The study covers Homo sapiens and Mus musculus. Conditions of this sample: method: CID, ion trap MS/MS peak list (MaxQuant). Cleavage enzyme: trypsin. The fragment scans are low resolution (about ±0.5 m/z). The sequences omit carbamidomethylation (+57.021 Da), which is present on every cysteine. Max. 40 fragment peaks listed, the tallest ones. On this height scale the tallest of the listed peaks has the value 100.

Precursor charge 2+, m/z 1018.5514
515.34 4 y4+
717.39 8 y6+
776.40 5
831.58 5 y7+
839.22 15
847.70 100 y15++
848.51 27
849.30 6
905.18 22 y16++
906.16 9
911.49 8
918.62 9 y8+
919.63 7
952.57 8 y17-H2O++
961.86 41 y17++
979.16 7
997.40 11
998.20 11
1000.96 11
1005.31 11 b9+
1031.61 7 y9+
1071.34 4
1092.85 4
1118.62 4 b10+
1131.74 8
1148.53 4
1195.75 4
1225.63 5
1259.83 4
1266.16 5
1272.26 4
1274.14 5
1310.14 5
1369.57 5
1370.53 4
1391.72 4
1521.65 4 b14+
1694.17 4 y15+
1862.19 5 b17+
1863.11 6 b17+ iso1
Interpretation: [+43.0058]-ALDPPQLQVISNAMNLLR (prob. 85%); something unlisted (prob. 15%)
Modified residues: carbamylation on the N-terminus
Elemental formula: C88H150N26O27S
Precursor error: -0.1 ppm
Bonds covered: 9 of 17
Precursor neutral mass: 2035.088 Da